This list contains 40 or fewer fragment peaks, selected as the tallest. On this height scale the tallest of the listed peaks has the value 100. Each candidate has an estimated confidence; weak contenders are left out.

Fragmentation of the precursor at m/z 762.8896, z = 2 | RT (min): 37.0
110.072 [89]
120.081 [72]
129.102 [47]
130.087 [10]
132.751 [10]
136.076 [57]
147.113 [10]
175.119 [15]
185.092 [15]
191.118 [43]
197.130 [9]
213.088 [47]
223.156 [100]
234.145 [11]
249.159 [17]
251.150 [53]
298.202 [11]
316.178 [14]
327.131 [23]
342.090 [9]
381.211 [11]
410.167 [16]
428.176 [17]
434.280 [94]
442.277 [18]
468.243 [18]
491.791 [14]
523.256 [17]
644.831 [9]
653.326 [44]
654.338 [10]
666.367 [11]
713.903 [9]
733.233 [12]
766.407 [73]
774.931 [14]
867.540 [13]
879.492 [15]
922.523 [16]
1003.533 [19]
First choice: FAPDNTILANSFSK (confident, 99%)
Modified residues: none; Mass error: +1.7 ppm; Cleavages seen: 7 of 13; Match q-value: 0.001; Protein's organism: Pyrococcus furiosus; Order not fixed by the main ion series: F1-T6, A9-N10
Annotation: {"y1": 147.113, "y2": 234.145, "y3": 381.211, "y4": 468.243, "y6": 653.326, "y7": 766.407, "y8": 879.492, "y1-H2O": 129.102, "y1-NH3": 130.087, "y12-H2O++": 644.831, "a2": 191.118, "int. PDN": 327.131, "int. PDNT": 428.176, "imm. F": 120.081}

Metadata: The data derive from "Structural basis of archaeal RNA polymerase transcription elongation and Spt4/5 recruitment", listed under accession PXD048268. The analysed material came from Pyrococcus furiosus. The sample: material: His-tag affinity eluate from cell lysate; genotype: His-tagged rpoD (RNA polymerase subunit D); treatment: pulldown bait: His-tagged RNA polymerase; time: 12 hours growth; medium: half-strength SME with yeast extract, peptone, pyruvate; setting: 95 °C, anaerobic. The proteins were cleaved with trypsin. Measured on Q Exactive HF.